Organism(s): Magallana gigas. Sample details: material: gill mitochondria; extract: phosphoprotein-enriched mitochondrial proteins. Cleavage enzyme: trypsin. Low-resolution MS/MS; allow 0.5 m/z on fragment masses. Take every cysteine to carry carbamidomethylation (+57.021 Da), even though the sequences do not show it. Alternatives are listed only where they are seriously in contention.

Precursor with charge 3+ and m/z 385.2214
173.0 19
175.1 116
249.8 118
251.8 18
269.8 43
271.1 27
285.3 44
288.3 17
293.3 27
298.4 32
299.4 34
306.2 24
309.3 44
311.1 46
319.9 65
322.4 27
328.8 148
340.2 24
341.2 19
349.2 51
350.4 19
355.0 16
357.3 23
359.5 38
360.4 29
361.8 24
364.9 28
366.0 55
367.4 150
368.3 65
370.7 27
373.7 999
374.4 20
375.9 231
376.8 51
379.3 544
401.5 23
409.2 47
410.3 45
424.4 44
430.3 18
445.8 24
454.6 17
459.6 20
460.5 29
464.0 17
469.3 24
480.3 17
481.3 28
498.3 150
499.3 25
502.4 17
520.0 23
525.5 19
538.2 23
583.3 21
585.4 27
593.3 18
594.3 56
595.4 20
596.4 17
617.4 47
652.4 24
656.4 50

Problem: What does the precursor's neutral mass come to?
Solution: The m/z less the proton mass (1.00728), all multiplied by 3, is 1152.642 Da.

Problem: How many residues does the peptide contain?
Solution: Length: 10 residues.

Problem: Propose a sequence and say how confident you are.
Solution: GHVFQSPIIR [confident]

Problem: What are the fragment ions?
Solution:
- y1, 175.1
- y4²⁺, 249.8
- b6²⁺, 328.8
- p-H2O³⁺, 379.3
- y4, 498.3
- y4 iso1, 499.3
- y5, 585.4
- b6, 656.4

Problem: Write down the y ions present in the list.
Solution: y1, y4 and y5.

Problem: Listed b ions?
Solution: b6.

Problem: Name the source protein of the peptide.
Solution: Uncharacterized protein (A0A8W8J9E9), residues 41 to 50.